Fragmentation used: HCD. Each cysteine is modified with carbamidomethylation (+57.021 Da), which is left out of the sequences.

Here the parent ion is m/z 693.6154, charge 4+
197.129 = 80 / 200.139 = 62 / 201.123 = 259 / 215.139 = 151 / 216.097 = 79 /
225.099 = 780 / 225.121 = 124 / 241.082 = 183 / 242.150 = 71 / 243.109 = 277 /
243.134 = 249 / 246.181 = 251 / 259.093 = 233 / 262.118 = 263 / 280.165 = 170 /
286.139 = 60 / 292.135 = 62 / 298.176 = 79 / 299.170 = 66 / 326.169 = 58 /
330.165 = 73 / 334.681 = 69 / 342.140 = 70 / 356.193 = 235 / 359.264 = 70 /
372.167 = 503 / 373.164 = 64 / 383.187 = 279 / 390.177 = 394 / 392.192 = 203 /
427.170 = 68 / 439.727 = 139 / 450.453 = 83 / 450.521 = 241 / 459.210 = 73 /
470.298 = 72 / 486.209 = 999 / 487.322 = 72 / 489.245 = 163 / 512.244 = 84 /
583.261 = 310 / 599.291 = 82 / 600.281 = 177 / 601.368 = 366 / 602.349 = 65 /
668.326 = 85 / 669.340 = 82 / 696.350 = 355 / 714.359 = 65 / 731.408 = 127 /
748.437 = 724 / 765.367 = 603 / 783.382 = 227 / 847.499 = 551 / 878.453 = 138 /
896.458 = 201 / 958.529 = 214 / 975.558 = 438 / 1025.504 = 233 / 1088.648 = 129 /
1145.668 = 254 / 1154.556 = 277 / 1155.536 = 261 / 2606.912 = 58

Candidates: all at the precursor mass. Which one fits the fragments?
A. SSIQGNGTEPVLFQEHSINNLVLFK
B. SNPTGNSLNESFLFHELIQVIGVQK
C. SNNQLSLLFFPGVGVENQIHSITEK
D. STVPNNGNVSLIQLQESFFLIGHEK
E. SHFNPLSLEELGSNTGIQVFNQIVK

E - SHFNPLSLEELGSNTGIQVFNQIVK.

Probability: 99%
Fragment matches: 201.123 -> internal-LS, 215.139 -> internal-LE-CO, 216.097 -> internal-NT, 225.099 -> b2, 225.121 -> internal-LE-H2O, 241.082 -> internal-EE-H2O, 242.150 -> internal-IQ, 243.109 -> internal-NQ, 243.134 -> internal-LE, 246.181 -> y2, 259.093 -> internal-EE, 262.118 -> internal-FN, 280.165 -> internal-PLS-H2O, 292.135 -> b5++, 298.176 -> internal-PLS, 299.170 -> internal-GIQ, 330.165 -> internal-SLE, 356.193 -> internal-NQI, 359.264 -> y3, 372.167 -> b3, 383.187 -> b7-H2O++, 390.177 -> internal-FNQ, 392.192 -> b7++, 439.727 -> b8-H2O++, 459.210 -> internal-SLEE, 470.298 -> y4-NH3, 486.209 -> b4, 487.322 -> y4, 489.245 -> internal-QVFN, 583.261 -> b5, 601.368 -> y5, 669.340 -> internal-PLSLEE, 696.350 -> b6, 731.408 -> y6-NH3, 748.437 -> y6, 765.367 -> b7-H2O, 783.382 -> b7, 847.499 -> y7, 878.453 -> b8-H2O, 896.458 -> b8, 958.529 -> y8-NH3, 975.558 -> y8, 1025.504 -> b9, 1088.648 -> y9, 1145.668 -> y10, 1154.556 -> b10